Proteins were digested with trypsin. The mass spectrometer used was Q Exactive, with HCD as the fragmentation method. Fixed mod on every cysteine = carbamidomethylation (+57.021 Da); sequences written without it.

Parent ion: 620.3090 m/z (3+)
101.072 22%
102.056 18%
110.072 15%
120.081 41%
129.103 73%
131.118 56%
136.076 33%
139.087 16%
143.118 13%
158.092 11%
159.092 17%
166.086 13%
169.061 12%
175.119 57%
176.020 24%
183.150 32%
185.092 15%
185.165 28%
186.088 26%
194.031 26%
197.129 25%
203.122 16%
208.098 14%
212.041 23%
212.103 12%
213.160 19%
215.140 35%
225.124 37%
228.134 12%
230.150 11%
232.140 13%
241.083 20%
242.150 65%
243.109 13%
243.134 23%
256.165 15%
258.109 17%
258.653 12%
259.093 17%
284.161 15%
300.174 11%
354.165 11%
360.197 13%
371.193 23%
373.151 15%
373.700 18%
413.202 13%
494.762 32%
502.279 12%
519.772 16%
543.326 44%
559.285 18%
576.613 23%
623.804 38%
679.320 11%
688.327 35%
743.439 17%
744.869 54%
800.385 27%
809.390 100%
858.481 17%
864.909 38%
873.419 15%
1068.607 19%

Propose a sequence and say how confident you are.
IQELEEELETERQGR, 95%

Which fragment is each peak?
y13(2+) at 809.390, b2 at 242.150, y1 at 175.119, y12(2+) at 744.869, y10(2+) at 623.804, y14-NH3(2+) at 864.909, b2-NH3 at 225.124, y11(2+) at 688.327, y8(2+) at 494.762, y13-H2O(2+) at 800.385, b3 at 371.193, immonium Q at 101.072, y9(2+) at 559.285, immonium E at 102.056, y6(2+) at 373.700, y14(2+) at 873.419, y3 at 360.197, y2 at 232.140, y4(2+) at 258.653, b3-NH3 at 354.165, y11-H2O(2+) at 679.320, y1-NH3 at 158.092

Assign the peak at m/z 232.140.
The peak at m/z 232.140 belongs to y2, i.e. the last 2 residues (GR), charge 1+.

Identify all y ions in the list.
y1, y2, y3, y4, y6, y8, y9, y10, y11, y12, y13 and y14.